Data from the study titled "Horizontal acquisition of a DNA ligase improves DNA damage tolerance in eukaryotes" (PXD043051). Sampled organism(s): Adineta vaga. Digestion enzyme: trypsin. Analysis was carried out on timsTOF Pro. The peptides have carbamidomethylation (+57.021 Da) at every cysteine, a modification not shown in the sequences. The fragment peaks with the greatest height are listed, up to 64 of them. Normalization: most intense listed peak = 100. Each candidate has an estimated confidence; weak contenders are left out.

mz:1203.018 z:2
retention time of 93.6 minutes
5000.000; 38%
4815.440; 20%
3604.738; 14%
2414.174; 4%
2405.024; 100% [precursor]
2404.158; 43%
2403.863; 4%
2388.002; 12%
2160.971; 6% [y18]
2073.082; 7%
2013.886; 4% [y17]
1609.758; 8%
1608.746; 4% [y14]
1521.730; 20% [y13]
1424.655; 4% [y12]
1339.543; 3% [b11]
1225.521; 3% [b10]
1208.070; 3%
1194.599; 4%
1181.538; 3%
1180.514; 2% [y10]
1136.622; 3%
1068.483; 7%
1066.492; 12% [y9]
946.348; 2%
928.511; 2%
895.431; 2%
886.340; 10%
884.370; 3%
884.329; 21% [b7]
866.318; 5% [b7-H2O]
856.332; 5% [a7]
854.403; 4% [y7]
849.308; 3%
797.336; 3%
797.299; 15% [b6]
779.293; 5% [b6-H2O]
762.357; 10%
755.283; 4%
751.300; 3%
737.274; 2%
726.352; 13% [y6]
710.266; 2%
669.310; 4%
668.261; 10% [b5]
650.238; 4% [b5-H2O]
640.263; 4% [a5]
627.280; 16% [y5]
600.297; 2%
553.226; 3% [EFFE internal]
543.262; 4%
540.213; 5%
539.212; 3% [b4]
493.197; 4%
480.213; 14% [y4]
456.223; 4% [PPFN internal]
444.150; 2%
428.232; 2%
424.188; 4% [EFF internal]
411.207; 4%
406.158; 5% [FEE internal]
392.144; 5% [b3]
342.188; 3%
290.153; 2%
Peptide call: DEFFEESPPFNPDQVFSDMK
Probability correct: 99%
Mods: none | Explained intensity: 55% | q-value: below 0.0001 | Precursor neutral mass: 2404.021 Da